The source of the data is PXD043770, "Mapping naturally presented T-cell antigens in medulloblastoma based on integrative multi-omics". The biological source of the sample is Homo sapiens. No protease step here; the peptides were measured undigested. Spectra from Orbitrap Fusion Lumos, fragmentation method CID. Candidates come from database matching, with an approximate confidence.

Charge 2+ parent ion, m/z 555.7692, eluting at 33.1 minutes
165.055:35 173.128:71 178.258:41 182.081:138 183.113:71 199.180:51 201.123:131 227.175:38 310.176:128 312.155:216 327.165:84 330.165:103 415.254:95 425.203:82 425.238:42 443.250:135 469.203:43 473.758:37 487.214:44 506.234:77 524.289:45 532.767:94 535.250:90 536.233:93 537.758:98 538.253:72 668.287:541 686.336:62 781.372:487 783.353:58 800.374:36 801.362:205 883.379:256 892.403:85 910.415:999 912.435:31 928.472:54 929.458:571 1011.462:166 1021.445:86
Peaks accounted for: y1 +Y at 182.081, y2 +K at 310.176, y3 +D at 425.203, y5 +DQ at 668.287, y6 +I at 781.372, y7 +E at 910.415, y8 +T at 1011.462, y8^2 at 506.234, b2 +VT at 201.123, b3 +E at 330.165, b4 +I at 443.250, b6 +DQ at 686.336, b7 +D at 801.362, b8 +K at 929.458, y4-H2O at 535.250, y4-NH3 at 536.233, y7-H2O at 892.403, b2-H2O at 183.113, b3-H2O at 312.155, b4-H2O at 425.238, b7-H2O at 783.353, b8-NH3 at 912.435, a2 at 173.128, a4 at 415.254, internal-DQDK at 487.214
Putative IDs:
* VTEIDQDKY - 0.99
Mods: none
Calculated mass: 1109.5241 Da
Precursor error: -0.2 ppm
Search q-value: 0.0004
Protein: Filamin-A (FLNA, P21333)
Protein's organism: Homo sapiens
Order taken from the database: D5-Q6